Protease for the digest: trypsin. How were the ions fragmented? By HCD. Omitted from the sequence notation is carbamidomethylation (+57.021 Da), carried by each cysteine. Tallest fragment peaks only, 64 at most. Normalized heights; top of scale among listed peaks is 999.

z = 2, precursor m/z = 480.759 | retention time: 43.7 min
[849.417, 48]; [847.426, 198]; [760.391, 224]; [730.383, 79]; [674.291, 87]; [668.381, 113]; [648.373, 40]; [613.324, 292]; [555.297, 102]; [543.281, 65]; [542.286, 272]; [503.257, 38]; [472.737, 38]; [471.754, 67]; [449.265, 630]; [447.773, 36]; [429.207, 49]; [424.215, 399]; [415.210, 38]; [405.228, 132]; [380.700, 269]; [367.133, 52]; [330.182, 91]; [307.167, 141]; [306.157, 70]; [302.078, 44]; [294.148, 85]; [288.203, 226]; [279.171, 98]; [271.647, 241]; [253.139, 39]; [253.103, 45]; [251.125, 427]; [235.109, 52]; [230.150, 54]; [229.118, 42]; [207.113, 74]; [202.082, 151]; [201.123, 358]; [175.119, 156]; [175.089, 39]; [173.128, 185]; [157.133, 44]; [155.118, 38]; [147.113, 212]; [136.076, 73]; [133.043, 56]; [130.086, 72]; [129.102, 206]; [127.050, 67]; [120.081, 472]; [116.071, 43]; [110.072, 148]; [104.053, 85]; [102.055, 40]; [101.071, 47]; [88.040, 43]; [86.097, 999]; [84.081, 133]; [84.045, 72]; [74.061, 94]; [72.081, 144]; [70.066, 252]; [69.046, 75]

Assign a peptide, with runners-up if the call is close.
LSFAHVMR
ID confidence: 99%

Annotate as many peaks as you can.
175.119 y1, 306.157 y2, 405.228 y3, 542.286 y4, 271.647 y4++, 613.324 y5, 307.167 y5++, 760.391 y6, 380.700 y6++, 847.426 y7, 424.215 y7++, 201.123 b2, 415.210 y7-H2O++, 330.182 b3-H2O, 173.128 a2, 471.754 p-H2O++, 207.113 internal SF-CO, 235.109 internal SF, 72.081 imm(V), 86.097 imm(L/I), 104.053 imm(M), 110.072 imm(H), 120.081 imm(F)

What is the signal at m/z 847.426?
The identity of the m/z 847.426 peak is y7: the last 7 residues (SFAHVMR), charge 1+.